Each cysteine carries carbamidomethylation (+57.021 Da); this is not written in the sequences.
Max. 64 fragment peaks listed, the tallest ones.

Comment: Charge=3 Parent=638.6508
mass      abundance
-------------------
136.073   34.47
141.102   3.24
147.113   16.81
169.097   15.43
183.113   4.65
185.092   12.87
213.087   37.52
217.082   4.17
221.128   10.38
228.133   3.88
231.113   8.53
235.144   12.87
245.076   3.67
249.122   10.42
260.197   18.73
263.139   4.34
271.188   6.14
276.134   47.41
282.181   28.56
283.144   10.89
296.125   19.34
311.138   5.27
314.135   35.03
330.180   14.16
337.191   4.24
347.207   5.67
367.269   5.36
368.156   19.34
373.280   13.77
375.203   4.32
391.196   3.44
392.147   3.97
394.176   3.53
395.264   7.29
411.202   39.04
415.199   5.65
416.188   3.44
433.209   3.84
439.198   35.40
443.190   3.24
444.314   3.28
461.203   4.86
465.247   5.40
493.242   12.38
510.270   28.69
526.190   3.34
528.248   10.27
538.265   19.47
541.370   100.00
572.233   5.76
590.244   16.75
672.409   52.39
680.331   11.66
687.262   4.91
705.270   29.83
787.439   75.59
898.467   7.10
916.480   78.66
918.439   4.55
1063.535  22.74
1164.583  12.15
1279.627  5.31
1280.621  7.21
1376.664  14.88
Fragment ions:
- y1, 147.113
- y2, 260.197
- y3, 373.280
- y4, 444.314
- y5, 541.370
- y5(2+), 271.188
- y6, 672.409
- y7, 787.439
- y8, 916.480
- y9, 1063.535
- y10, 1164.583
- y11, 1279.627
- y12, 1376.664
- b3, 276.134
- b4, 439.198
- b5, 538.265
- y8-H2O, 898.467
- y12-NH3(2+), 680.331
- a4, 411.202
- a5, 510.270
- PA-CO internal, 141.102
- PA internal, 169.097
- PD-CO internal, 185.092
- PD internal, 213.087
- DT internal, 217.082
- TF-CO internal, 221.128
- TF-H2O internal, 231.113
- YV-CO internal, 235.144
- ED internal, 245.076
- TF internal, 249.122
- YV internal, 263.139
- PAL internal, 282.181
- FY-CO internal, 283.144
- PDT-H2O internal, 296.125
- FY internal, 311.138
- PDT internal, 314.135
- FED internal, 392.147
- PALL internal, 395.264
- PDTF internal, 461.203
- PDTFE internal, 590.244
- PDTFED internal, 705.270
- y11 isotope, 1280.621
Proposed peptides: {"AGFYVPDTFEDMPALLK": "99%"}
Theoretical neutral mass: 1912.9281 Da
Error: +1.3 ppm
Bonds covered: 14 of 16
Source protein: ATP citrate synthase (acl1, A0A8S8ZNB4)
Taxon: Sordaria macrospora
Order taken from the database: A1-F3

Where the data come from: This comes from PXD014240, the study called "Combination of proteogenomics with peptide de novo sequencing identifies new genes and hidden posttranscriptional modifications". Material from Sordaria macrospora was analysed. The protease here was trypsin.